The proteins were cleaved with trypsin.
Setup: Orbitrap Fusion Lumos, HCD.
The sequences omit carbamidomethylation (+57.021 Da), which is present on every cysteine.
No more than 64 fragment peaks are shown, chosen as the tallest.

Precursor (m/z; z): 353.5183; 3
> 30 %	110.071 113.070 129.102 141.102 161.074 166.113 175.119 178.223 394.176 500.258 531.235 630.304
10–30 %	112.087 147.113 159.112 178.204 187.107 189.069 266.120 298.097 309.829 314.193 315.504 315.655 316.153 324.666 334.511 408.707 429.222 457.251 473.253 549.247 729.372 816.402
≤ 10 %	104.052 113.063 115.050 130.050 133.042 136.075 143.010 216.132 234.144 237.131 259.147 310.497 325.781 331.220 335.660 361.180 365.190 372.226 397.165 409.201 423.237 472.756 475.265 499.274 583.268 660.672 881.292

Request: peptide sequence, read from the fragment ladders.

The precursor sits at m/z 353.5183 with charge 3+, so the neutral mass is 1057.533 Da.

For the y series, read from the C-terminus and start from water plus a proton (19.018):
y1 147.113: +128.095 = K
y2 234.144: +87.031 = S
y3 394.176: +160.032 = C(+57.02)
y4 531.235: +137.059 = H
y5 630.304: +99.069 = V
y6 729.372: +99.068 = V
y7 816.402: +87.030 = S
The whole peptide (MH+) lies 242.14 above the last y ion, matching a gap that may be E + L/I, or K + N (this step gives no order)

Result: [242.14]SVVHCSK, incomplete where a mass is shown.

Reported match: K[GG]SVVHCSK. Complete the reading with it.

242.14 Da is K[GG], whose residues add up to 242.138.
Its calculated mass is 1057.534 Da, and the precursor gives 1057.533.

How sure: confident
Matched peaks: 110.071 is H immonium, 129.102 is y1-H2O, 133.042 is C(cam) immonium, 147.113 is y1, 216.132 is y2-H2O, 234.144 is y2, 266.120 is y4++, 315.655 is y5++, 365.190 is y6++, 394.176 is y3, 397.165 is internal VHC, 408.707 is y7++, 423.237 is internal SVVH, 531.235 is y4, 630.304 is y5, 729.372 is y6, 816.402 is y7